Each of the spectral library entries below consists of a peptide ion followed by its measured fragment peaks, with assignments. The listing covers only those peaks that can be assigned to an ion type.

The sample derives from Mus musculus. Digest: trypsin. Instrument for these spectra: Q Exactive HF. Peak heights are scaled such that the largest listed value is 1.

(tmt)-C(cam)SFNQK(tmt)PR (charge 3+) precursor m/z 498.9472
* 112.087 -> 0.08 immonium R-NH3
* 120.081 -> 0.19 immonium F
* 158.092 -> 0.05 y1-NH3
* 175.119 -> 0.15 y1
* 230.170 -> 1.00 intact tag
* 255.146 -> 0.11 y2-NH3
* 272.172 -> 0.11 y2
* 362.206 -> 0.05 a1
* 390.202 -> 0.11 b1
* 477.234 -> 0.13 b2
* 596.307 -> 0.05 a3
* 624.301 -> 0.06 b3
* 738.346 -> 0.09 b4
* 866.402 -> 0.05 b5
Confidence: 99%

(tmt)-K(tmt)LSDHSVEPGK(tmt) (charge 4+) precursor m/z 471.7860
* 102.055 -> 0.03 immonium E
* 110.072 -> 0.42 immonium H
* 230.170 -> 0.15 intact tag
* 265.679 -> 0.07 y3²⁺
* 347.215 -> 0.08 b5³⁺
* 350.759 -> 0.02 b2²⁺
* 376.226 -> 0.07 b6³⁺
* 376.276 -> 0.12 y1
* 394.276 -> 0.03 b3²⁺
* 433.297 -> 0.30 y2
* 451.790 -> 1.00 b4²⁺
* 511.312 -> 0.02 b5-H2O²⁺
* 520.319 -> 0.14 b5²⁺
* 530.351 -> 0.31 y3
* 554.830 -> 0.07 b6-H2O²⁺
* 563.836 -> 0.06 b6²⁺
* 641.383 -> 0.05 y4-H2O
* 659.394 -> 0.03 y4
* 902.574 -> 0.03 b4
Confidence: 99%

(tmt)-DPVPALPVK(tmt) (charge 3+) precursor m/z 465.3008
* 141.102 -> 0.12 internal-PA-CO
* 169.097 -> 0.21 internal-PA
* 169.134 -> 0.31 internal-PV-CO
* 197.129 -> 0.08 internal-PV
* 230.170 -> 0.43 intact tag
* 286.702 -> 0.16 y3²⁺
* 345.197 -> 0.66 b1
* 376.276 -> 0.99 y1
* 442.250 -> 0.35 b2
* 475.344 -> 0.55 y2
* 513.324 -> 0.39 a3
* 541.319 -> 1.00 b3
* 572.397 -> 0.77 y3
* 638.372 -> 0.14 b4
* 681.414 -> 0.30 a5
* 709.409 -> 0.51 b5
Confidence: 99%

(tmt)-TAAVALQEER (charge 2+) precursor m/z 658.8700
* 101.072 -> 0.10 immonium Q
* 102.056 -> 0.09 immonium E
* 112.087 -> 0.09 immonium R-NH3
* 158.093 -> 0.16 y1-NH3
* 175.119 -> 0.54 y1
* 230.170 -> 1.00 intact tag
* 242.150 -> 0.13 internal-LQ
* 258.109 -> 0.07 internal-QE
* 287.135 -> 0.07 y2-NH3
* 303.223 -> 0.11 a1
* 304.162 -> 0.33 y2
* 313.188 -> 0.09 internal-ALQ
* 331.218 -> 0.19 b1
* 402.256 -> 0.19 b2
* 445.298 -> 0.08 a3
* 473.293 -> 0.43 b3
* 572.362 -> 0.47 b4
* 643.399 -> 0.55 b5
* 745.386 -> 0.09 y6
* 756.482 -> 0.15 b6
* 915.490 -> 0.09 y8
* 986.528 -> 0.12 y9
Confidence: 90%